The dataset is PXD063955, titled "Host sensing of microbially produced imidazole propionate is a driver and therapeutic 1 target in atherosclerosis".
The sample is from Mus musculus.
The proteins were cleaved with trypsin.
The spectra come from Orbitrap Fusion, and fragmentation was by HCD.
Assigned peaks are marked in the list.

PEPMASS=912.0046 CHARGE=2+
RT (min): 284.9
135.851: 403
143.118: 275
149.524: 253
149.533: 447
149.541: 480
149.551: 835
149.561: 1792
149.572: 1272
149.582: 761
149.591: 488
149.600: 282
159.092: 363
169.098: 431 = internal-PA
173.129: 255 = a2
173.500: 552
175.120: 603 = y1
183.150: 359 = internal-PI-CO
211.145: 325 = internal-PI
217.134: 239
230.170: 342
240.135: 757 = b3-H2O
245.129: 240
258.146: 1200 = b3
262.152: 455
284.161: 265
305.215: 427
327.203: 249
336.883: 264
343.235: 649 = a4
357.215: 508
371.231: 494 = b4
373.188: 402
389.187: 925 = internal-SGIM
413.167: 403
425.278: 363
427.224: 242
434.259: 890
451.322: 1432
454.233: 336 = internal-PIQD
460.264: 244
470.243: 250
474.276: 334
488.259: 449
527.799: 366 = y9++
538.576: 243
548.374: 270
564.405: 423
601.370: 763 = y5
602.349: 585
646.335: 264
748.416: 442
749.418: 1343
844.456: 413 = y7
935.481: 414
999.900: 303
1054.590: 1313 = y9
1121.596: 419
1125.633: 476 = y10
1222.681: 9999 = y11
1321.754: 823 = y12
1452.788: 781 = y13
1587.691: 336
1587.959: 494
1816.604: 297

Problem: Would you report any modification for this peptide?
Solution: The answer is no.

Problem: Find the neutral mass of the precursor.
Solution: Computed: 1821.995 Da. Method: (m/z − 1.00728) × 2.

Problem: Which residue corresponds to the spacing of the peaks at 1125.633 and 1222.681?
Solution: The residue matching the gap of 97.048 is proline (P), residue mass 97.053.

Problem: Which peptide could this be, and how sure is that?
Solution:
1. LSGIMVPAPIQDLEALR	99%

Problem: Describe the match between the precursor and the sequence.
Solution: m/z (calc) = 912.0084; error = -4.2 ppm.